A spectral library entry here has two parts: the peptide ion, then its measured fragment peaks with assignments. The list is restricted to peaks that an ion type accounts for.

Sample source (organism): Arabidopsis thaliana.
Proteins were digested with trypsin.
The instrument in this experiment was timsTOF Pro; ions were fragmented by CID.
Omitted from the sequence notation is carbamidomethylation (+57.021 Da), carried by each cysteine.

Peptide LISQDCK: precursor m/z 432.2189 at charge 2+
```text
290.116,0.028 y2-NH3
307.149,0.213 y2
331.127,0.038 int(SQD)
422.175,0.147 y3
532.229,0.051 y4-H2O
533.206,0.032 y4-NH3
550.232,0.035 y4
619.262,0.034 y5-H2O
637.269,1.000 y5
732.349,0.057 y6-H2O
750.351,0.201 y6
```
Confidence in the match: 0.99

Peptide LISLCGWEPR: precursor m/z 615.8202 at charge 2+
```text
272.177,0.192 y2
361.158,0.085 int(SLC)
401.218,0.246 y3
474.244,0.062 int(ISLC)
550.276,0.096 y9-H2O++
559.294,0.106 y9++
587.298,0.059 y4
587.317,0.131 b5
626.329,0.134 b6-H2O
644.322,0.750 y5
644.353,0.105 b6
804.360,0.874 y6
917.441,0.444 y7
1004.479,1.000 y8
1117.572,0.068 y9
```
Confidence in the match: 0.99

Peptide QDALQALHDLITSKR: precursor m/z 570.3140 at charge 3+
```text
298.108,0.064 b3-NH3
302.699,0.078 y5++
372.233,0.057 y3-H2O
428.221,0.064 b4
430.235,0.171 b8-H2O++
430.713,0.097 b8-NH3++
465.616,0.102 y12+++
476.274,0.129 y8-H2O++
479.264,0.060 int(LHDL)
485.273,0.060 y8++
491.299,0.200 y4
538.260,0.090 b5-H2O
632.859,0.295 y11-NH3++
697.918,0.079 y12++
717.480,0.139 y6
724.429,0.068 y13-H2O++
733.430,0.329 y13++
832.499,0.195 y7
969.566,0.080 y8
974.484,0.523 b9-H2O
1153.679,1.000 y10
1263.753,0.362 y11-H2O
1281.731,0.597 y11
1562.880,0.100 y14-H2O
1580.906,0.196 y14
```
Confidence in the match: 0.99